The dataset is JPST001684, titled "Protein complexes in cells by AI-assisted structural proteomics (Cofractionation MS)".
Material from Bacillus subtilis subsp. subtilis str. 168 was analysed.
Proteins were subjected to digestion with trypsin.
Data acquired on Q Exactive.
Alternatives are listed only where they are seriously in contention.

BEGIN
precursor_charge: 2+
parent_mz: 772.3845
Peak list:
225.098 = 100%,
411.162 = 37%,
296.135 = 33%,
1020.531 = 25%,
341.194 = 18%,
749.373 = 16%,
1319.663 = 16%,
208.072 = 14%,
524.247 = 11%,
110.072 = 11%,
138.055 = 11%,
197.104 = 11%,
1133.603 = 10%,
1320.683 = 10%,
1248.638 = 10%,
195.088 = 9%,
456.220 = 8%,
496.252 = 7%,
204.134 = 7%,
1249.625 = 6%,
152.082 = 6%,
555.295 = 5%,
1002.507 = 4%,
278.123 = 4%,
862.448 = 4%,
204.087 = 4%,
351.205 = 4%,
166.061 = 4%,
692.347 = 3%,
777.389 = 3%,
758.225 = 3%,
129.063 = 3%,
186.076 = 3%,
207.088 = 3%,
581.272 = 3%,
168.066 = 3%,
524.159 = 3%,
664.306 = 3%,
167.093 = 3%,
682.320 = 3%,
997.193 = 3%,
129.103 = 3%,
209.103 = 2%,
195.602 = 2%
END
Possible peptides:
#1 SHAN(deam)IGTIGHVDHGK - near certain
Theoretical neutral mass: 1542.7539 Da
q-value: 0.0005
Source protein: Elongation factor Tu (tuf, P33166)
Species: Bacillus subtilis
Order taken from the database: S1-H2, G14-K15
Peak assignments:
110.072: immonium H
129.103: y1-H2O
167.093: GH-CO internal
195.088: GH internal
197.104: a2
204.134: y2
207.088: b2-H2O
209.103: HA internal
225.098: b2
278.123: b3-H2O
296.135: b3
341.194: y3
411.162: b4
456.220: y4
496.252: a5
524.247: b5
555.295: y5
581.272: b6
664.306: b7-H2O
682.320: b7
692.347: y6
749.373: y7
777.389: b8-H2O
862.448: y8
1002.507: y10-H2O
1020.531: y10
1133.603: y11
1248.638: y12
1319.663: y13